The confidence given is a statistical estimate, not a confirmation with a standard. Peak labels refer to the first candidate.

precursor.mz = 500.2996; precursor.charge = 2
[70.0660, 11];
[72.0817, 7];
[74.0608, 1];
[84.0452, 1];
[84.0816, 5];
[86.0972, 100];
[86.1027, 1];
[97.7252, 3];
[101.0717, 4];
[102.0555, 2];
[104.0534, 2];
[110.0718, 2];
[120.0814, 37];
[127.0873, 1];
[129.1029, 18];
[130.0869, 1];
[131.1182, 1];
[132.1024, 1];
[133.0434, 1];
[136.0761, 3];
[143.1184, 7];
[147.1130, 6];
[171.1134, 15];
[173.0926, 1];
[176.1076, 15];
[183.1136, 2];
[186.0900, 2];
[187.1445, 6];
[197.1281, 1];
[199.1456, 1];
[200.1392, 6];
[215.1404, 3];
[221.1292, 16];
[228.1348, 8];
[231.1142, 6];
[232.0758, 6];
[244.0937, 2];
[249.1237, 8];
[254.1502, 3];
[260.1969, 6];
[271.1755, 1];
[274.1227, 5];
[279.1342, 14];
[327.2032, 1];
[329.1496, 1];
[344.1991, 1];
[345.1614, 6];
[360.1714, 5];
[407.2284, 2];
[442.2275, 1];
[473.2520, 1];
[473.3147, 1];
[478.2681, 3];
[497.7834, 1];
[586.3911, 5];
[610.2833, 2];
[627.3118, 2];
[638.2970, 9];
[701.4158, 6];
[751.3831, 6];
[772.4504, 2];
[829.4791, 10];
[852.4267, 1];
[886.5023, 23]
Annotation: y1+ = 147.1130, y2+ = 260.1969, y4+ = 473.3147, y5+ = 586.3911, y6+ = 701.4158, y7+ = 772.4504, y8+ = 829.4791, y9+ = 886.5023, b2+ = 171.1134, b3+ = 228.1348, y1-H2O+ = 129.1029, y1-NH3+ = 130.0869, a2+ = 143.1184, a3+ = 200.1392, internal-GAD = 244.0937, internal-INV = 327.2032, internal-DINV = 442.2275, immonium V = 72.0817, immonium K-NH3 = 84.0816, immonium L/I = 86.0972
What it could be: {"LGGADINVLK": "high"}
Mods: none | Matched intensity: 53% | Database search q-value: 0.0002 | Source protein: Enoyl-CoA hydratase (NEMVEDRAFT_v1g195800, A7T5A3) | Location: 255-264 | Precursor neutral mass: 998.585 Da | Residues the ladder does not order: N7-V8

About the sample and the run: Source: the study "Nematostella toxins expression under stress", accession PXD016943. The sample was prepared from Nematostella vectensis. The sample: material: whole polyps (3 females pooled); strain: North Carolina population; treatment: control (20 °C, normal conditions). Proteins were cut into peptides with trypsin. Instrument and fragmentation method: Q Exactive, HCD.